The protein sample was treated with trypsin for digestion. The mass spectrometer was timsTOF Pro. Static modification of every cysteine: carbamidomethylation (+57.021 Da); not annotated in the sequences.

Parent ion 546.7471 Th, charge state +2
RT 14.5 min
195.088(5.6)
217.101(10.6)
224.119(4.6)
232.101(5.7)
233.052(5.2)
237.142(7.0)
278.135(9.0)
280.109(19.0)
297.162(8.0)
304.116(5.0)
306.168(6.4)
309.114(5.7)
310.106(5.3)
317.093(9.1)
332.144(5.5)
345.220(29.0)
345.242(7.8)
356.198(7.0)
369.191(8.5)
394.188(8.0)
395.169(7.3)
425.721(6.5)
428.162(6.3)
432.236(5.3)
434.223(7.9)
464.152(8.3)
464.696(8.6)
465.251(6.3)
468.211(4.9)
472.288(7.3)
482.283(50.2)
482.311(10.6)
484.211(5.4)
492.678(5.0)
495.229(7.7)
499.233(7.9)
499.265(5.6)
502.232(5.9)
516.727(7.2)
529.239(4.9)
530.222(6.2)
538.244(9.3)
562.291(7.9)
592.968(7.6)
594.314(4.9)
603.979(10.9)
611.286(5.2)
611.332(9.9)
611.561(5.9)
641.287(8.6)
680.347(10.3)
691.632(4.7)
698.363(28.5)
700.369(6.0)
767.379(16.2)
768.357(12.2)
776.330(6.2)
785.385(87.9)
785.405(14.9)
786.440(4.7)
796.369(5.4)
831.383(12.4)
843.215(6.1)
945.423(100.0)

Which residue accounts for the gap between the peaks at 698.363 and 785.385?
The gap equals 87.022 and corresponds to serine (S), which has a residue mass of 87.032.

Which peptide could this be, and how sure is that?
FCSSEHGIR
How sure: high, 99%

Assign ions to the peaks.
y8: 945.423
y7: 785.385
y4: 482.283
y3: 345.220
y6: 698.363
a2: 280.109
y7-H2O: 767.379
y7-NH3: 768.357
y6-H2O: 680.347
y5: 611.332
p-NH3^2: 538.244
y8-NH3^2: 464.696
b4-H2O: 464.152
y5-H2O^2: 297.162
y5^2: 306.168
y4-NH3: 465.251
internal HG: 195.088
internal SSE: 304.116

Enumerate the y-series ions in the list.
y3, y4, y5, y6, y7 and y8.